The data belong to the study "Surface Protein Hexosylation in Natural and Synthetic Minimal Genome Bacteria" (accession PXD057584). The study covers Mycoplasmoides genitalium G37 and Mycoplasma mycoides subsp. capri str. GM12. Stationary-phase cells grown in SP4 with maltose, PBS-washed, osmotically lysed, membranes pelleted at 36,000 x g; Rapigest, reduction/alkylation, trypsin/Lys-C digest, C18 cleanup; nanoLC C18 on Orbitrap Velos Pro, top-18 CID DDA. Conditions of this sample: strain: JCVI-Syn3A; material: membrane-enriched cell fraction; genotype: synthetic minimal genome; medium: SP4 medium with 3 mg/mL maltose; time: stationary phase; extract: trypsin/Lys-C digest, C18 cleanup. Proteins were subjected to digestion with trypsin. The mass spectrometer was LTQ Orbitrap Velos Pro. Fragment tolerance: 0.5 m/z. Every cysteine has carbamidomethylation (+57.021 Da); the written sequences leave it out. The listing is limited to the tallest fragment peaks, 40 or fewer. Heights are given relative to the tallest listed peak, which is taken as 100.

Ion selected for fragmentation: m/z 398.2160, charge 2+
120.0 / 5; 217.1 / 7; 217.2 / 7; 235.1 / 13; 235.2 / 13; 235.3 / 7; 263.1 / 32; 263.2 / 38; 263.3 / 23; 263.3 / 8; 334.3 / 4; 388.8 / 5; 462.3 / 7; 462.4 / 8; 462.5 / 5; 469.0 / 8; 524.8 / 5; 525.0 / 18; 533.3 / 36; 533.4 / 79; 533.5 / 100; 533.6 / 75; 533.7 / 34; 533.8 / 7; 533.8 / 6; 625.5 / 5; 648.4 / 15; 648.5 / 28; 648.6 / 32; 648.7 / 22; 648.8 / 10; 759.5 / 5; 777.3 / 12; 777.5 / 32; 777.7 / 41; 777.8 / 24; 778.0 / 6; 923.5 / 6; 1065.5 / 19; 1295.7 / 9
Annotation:
m/z 235.2: a2
m/z 263.2: b2
m/z 334.3: b3
m/z 462.4: y4
m/z 533.5: y5
m/z 648.6: y6
Top candidate: FDATLTK [tentative]
Neutral mass: 794.417 Da